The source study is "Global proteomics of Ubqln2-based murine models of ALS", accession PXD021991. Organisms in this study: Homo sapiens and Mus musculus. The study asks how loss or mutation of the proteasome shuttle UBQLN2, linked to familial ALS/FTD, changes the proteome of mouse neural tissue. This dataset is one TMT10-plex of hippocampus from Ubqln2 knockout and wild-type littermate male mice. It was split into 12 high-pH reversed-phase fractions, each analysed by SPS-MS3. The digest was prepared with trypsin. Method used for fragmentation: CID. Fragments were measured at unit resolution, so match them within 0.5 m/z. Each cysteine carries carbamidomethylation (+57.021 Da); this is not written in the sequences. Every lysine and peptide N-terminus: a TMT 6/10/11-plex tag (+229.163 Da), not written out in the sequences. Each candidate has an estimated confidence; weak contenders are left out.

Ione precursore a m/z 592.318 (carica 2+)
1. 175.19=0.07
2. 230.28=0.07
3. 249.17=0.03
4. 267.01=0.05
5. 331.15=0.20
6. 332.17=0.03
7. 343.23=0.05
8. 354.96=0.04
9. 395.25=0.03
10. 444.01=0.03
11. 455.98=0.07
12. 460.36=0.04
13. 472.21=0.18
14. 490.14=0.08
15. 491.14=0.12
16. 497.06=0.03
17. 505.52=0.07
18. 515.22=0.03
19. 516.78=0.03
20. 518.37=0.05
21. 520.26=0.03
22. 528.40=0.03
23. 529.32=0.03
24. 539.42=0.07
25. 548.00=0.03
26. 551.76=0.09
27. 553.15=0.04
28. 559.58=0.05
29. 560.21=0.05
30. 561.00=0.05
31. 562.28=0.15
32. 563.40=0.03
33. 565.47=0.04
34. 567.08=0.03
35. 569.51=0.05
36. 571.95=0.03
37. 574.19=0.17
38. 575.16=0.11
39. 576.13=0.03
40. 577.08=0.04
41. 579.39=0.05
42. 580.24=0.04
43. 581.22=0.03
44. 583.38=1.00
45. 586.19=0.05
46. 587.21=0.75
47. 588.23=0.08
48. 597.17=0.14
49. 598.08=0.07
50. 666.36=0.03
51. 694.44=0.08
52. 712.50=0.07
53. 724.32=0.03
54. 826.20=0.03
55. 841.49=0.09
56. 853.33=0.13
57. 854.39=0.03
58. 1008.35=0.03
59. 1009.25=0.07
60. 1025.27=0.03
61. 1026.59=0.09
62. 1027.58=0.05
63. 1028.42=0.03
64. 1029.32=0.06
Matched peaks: 175.19 y1+ +R, 490.14 y4+ +DSL, 587.21 y5+ +P, 724.32 y6+ +H, 597.17 b3+ +ETH, 694.44 b4+ +P, 472.21 y4-H2O+, 331.15 a1+, 583.38 parent-H2O++, 588.23 y5+ iso1, 598.08 b3+ iso1
Candidate peptides:
1. ETHPDSLR 0.80
Precursor neutral mass: 1182.621 Da